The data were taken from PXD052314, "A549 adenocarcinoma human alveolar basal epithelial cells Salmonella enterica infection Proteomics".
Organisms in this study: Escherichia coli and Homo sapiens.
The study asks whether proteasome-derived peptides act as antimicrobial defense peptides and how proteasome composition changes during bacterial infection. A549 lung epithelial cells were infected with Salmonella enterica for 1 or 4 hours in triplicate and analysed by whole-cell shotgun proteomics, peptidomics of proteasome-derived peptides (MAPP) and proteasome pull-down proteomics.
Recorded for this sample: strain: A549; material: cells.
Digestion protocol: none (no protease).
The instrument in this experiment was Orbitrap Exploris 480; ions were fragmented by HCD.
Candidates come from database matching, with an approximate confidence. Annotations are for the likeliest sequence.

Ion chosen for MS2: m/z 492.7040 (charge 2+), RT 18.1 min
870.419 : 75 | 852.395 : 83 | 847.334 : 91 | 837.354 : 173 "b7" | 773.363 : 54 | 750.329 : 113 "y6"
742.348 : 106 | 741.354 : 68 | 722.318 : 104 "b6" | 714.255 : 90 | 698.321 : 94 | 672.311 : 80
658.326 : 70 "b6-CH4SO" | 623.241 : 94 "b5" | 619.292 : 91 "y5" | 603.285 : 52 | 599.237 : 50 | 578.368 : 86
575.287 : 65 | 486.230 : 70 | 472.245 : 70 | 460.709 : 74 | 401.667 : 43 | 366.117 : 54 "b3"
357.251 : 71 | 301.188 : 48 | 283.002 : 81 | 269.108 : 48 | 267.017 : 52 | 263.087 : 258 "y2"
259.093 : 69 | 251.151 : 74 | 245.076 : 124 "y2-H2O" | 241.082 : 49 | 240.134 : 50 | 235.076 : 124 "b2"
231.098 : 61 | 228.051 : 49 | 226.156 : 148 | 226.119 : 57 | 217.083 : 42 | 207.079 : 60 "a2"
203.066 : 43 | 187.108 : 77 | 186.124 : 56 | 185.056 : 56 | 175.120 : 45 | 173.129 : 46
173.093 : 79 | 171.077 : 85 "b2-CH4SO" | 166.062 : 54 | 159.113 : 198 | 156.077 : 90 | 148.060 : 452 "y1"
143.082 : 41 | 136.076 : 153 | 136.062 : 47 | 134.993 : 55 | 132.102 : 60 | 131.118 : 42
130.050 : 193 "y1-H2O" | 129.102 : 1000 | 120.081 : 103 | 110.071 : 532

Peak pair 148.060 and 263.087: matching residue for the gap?
Observed difference: 115.027. Matching residue: aspartate (D). Residue mass: 115.027.

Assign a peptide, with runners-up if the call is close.
M(+15.99)SMKEVDE [very strong, 98%]

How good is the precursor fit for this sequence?
The calculated m/z equals 492.7043; accordingly, the error equals -0.5 ppm.